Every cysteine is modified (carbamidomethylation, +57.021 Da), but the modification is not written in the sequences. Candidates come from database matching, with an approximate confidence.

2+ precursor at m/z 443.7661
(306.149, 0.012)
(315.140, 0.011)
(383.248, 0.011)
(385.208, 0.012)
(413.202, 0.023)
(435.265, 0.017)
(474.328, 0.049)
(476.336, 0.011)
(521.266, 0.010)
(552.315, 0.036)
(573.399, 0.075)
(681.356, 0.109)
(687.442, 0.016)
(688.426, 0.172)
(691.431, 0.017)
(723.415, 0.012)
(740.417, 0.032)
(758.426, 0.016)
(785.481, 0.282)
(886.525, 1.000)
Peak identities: 385.208 (a_4); 413.202 (b_4); 474.328 (y_3); 573.399 (y_4); 688.426 (y_5); 740.417 (b_6); 785.481 (y_6); 886.525 (p)
Suggested sequence: TPDVLK[hydroxyisobutyryl]K
Estimated probability: 85%
Mods: hydroxyisobutyrylation on K6
Theoretical neutral mass: 885.5171 Da
Intensity explained: 86%
Backbone bonds with an ion: 5 of 6
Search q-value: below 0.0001

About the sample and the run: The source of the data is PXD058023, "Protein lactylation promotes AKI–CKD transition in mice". The sample material stems from Mus musculus. Sample details: material: kidney. Proteins were subjected to digestion with trypsin. Which instrument? timsTOF Pro. These are deconvoluted peaks, so an ion of higher charge, the precursor included, can appear at its 1+ m/z.